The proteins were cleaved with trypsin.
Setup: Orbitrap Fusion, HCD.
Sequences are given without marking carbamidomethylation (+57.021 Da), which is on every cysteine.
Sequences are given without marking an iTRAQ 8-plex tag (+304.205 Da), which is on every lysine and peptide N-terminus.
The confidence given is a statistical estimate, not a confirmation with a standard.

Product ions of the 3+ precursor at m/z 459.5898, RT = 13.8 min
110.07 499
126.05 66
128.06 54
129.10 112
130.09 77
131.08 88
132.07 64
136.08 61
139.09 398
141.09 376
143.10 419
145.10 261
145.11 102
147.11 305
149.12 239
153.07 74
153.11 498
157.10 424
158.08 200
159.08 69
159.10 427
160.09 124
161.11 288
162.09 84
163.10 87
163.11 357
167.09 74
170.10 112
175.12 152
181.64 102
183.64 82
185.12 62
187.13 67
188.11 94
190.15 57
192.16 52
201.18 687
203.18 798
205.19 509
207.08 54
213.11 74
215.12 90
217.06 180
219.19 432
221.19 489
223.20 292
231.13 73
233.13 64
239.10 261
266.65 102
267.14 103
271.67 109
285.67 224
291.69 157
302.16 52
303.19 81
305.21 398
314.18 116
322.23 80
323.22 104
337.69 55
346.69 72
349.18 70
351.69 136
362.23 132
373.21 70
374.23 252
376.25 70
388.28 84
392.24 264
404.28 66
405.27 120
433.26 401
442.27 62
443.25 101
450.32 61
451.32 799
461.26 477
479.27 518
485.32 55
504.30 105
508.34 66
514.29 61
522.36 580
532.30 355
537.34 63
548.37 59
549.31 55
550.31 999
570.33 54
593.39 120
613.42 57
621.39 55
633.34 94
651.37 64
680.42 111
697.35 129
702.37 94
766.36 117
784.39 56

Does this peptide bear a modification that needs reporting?
Yes, modified as follows: oxidation on M4.

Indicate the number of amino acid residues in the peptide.
Residues: 8.

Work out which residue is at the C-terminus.
Residue: lysine (K).

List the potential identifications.
SSAM(ox)SAAK, probability 99%

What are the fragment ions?
550.31 b3
451.32 y1
522.36 y2
479.27 b2
461.26 b2-H2O
532.30 b3-H2O
392.24 b1
697.35 b4
593.39 y3
766.36 b5-H2O
680.42 y4
784.39 b5

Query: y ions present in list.
y1, y2, y3 and y4.

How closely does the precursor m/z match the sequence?
-8.3 ppm, based on a calculated m/z of 459.5936.

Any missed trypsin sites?
No missed cleavages.